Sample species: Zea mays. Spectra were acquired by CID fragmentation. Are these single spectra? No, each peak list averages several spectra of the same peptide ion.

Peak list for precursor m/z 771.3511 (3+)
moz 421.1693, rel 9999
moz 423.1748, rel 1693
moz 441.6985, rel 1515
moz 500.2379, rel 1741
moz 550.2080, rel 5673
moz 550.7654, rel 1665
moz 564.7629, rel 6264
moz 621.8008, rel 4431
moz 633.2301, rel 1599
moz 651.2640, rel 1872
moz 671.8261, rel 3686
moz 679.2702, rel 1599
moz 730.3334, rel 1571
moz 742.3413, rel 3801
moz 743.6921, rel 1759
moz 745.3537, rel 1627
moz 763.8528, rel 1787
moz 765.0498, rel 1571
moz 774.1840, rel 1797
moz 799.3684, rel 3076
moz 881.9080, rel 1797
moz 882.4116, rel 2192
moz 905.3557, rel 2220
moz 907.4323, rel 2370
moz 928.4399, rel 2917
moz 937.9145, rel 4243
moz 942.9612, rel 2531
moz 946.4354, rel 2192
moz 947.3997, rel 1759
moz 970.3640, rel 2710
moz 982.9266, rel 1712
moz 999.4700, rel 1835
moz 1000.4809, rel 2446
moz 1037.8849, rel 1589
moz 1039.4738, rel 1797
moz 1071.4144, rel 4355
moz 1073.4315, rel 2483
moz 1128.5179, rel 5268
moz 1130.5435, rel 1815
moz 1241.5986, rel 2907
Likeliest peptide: AYHEQLSVAEITN(+0.98)SAFEPSSM (90%)
Modifications: deamidation on N13; Molecular formula: C100H150N24O37S; Calculated monoisotopic mass: 2311.0314 Da; Share of listed intensity explained: 62%; Backbone bonds with an ion: 8 of 20; Order taken from the database: A1-L6, S7-V8, N13-F16, P18-M21
Peaks accounted for: y4 (421.1693); b9++ (500.2379); y5 (550.2080); b10++ (564.7629); b12++ (671.8261); y6-H2O (679.2702); b6 (742.3413); b14-H2O++ (763.8528); b15-H2O++ (799.3684); b16++ (881.9080); b16++ M+1 (882.4116); b8 (928.4399); b17-NH3++ (937.9145); b17++ (946.4354); y9 (970.3640); b9 (999.4700); y10 (1071.4144); b10 (1128.5179); b11 (1241.5986)